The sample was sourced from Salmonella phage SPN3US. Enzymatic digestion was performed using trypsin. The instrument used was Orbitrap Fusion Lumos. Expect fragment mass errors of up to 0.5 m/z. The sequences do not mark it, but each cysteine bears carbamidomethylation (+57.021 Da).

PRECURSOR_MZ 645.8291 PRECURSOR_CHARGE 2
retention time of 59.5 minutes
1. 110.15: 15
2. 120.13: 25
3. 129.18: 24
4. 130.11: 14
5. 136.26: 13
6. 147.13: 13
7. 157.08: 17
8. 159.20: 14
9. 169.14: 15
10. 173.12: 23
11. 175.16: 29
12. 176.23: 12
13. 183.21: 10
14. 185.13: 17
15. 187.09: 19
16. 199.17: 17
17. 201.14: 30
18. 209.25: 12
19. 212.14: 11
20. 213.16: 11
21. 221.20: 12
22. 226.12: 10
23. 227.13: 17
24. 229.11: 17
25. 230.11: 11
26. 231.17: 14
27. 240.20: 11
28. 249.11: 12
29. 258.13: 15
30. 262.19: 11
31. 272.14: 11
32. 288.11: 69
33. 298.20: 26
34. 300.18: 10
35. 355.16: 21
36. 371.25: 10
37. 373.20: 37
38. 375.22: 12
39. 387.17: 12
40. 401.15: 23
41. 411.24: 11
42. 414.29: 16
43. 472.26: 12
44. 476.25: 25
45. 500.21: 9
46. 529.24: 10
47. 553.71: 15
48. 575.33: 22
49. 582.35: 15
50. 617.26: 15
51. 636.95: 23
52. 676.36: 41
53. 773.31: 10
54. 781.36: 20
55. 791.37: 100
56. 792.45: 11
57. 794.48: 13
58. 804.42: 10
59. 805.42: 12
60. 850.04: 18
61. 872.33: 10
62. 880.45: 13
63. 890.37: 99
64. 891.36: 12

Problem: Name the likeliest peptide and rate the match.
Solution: GDDIVDTVTLSR [0.99]

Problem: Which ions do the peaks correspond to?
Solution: 157.08 y1-18, 173.12 b2, 175.16 y1, 262.19 y2, 288.11 b3, 373.20 a4, 375.22 y3, 401.15 b4, 472.26 a5, 476.25 y4, 500.21 b5, 575.33 y5, 617.26 y11^2, 636.95 parent-18^2, 676.36 y6, 791.37 y7, 792.45 y7 isotope, 890.37 y8, 891.36 y8 isotope

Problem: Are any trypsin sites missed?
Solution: No missed sites.

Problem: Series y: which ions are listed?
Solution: y1, y2, y3, y4, y5, y6, y7, y8 and y11.

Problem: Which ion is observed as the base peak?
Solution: For m/z 791.37, the assignment is y7: the last 7 residues (DTVTLSR), charge 1+.

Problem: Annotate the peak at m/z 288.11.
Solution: For m/z 288.11, the assignment is b3: the first 3 residues (GDD), charge 1+.